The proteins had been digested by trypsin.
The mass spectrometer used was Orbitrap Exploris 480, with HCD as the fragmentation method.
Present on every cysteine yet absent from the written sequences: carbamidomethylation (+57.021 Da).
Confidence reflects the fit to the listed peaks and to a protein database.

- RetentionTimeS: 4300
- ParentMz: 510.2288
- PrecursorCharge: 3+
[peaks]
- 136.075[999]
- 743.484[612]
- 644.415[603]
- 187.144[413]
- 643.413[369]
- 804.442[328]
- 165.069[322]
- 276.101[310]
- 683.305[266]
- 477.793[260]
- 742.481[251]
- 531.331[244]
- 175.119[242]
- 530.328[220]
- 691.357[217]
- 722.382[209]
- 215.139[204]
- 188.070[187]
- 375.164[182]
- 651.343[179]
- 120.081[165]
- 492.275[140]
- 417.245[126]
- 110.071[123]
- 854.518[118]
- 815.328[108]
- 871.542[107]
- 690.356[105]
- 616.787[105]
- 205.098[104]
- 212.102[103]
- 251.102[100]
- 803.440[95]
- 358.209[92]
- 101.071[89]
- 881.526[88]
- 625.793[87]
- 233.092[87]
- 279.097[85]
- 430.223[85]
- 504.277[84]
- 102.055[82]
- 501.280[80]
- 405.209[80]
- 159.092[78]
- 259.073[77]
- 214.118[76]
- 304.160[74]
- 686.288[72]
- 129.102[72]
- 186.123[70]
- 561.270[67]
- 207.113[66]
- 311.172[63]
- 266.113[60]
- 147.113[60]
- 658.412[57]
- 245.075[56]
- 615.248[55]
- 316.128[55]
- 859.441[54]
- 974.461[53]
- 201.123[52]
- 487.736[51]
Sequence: YDEFDHAFVTER [99%]
Modified residues: none
Precursor mass error: +1.0 ppm
Explained intensity: 31%
Bonds covered: 11 of 11
Observed mass: 1527.665 Da
Assigned peaks: immonium E 102.06 | immonium H 110.07 | immonium F 120.08 | immonium Y 136.08 | y1 175.12 | a2 251.10 | b2 279.10 | y2 304.16 | y3 405.21 | y7++ 430.22 | y8++ 487.74 | y4 504.28 | y9++ 561.27 | y10-H2O++ 616.79 | y10++ 625.79 | y5 651.34 | y11++ 683.31 | y6 722.38 | y7 859.44 | y8 974.46
Probably mixed in: M(ox)QVILLER (2+, m/z 509.29): b2 276.10 | y3 417.25 | y4 530.33 | y5 643.41 | y6 742.48